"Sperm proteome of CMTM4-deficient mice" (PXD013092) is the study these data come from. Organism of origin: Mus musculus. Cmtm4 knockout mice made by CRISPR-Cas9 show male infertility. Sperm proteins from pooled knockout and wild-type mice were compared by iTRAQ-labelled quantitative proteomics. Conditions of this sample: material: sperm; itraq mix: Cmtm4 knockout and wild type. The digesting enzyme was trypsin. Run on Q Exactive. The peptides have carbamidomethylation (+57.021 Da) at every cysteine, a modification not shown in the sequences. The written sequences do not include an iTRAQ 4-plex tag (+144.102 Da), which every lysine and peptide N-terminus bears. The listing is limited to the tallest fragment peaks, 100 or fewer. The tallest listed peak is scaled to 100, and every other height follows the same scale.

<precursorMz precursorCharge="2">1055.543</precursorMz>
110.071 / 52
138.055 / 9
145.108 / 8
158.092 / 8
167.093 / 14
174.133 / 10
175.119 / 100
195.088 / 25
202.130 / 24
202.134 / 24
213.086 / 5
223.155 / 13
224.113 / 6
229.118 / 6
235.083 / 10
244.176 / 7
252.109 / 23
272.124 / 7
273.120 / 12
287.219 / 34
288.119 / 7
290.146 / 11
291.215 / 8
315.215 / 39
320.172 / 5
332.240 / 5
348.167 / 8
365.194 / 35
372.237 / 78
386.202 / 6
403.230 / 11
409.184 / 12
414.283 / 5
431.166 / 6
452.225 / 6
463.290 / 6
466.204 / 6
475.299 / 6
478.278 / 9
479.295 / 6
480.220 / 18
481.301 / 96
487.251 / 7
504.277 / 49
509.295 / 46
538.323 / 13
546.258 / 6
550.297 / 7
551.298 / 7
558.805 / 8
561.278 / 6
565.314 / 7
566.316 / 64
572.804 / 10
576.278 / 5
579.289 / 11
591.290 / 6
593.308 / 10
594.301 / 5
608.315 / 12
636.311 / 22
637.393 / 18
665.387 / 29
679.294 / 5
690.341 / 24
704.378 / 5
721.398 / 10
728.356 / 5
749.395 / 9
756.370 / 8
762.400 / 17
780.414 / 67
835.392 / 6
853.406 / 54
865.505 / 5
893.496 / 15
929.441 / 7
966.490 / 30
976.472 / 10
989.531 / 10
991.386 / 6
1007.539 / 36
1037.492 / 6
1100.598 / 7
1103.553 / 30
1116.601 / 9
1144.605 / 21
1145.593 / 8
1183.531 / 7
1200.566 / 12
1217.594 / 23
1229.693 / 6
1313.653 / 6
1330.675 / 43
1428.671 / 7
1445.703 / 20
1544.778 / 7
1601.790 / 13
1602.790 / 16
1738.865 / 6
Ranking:
* GLGHGVDLNHIYGETLDR (0.99)
Elemental formula: C89[13C]3H144N27[15N]O29
Explained intensity: 80%
Bond coverage: 16 of 17
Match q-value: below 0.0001
Protein match: Prostaglandin G/H synthase 2 (Ptgs2, Q05769)
Position in protein: 209-226
Organism: Mus musculus
Annotation:
175.119 → y1
481.301 → a4
372.237 → b3
780.414 → b7
566.316 → b5
853.406 → y7
110.071 → imm(H)
504.277 → y4
509.295 → b4
1330.675 → y11
315.215 → b2
1007.539 → b9
365.194 → internal LNH
287.219 → a2
1103.553 → y9
966.490 → y8
665.387 → b6
195.088 → internal GH
202.130 → b1
690.341 → y6
252.109 → internal NH
1217.594 → y10
1144.605 → b10
1445.703 → y12
637.393 → a6
480.220 → internal DLNH
762.400 → b7-H2O
1602.790 → y14 isotope
893.496 → b8
167.093 → internal GH-CO
538.323 → a5
1601.790 → y14
1200.566 → y10-NH3
409.184 → internal HGVD
273.120 → y2-NH3
290.146 → y2
403.230 → y3
572.804 → b10^2
989.531 → b9-H2O
174.133 → a1
478.278 → internal LNHI
1116.601 → a10
145.108 → intact tag
158.092 → y1-NH3
288.119 → internal GET
1428.671 → y12-NH3
487.251 → y4-NH3
1544.778 → y13
272.124 → internal GVD
224.113 → internal NH-CO
835.392 → y7-H2O
229.118 → internal DL
386.202 → y3-NH3
1313.653 → y11-NH3
1738.865 → y15
865.505 → a8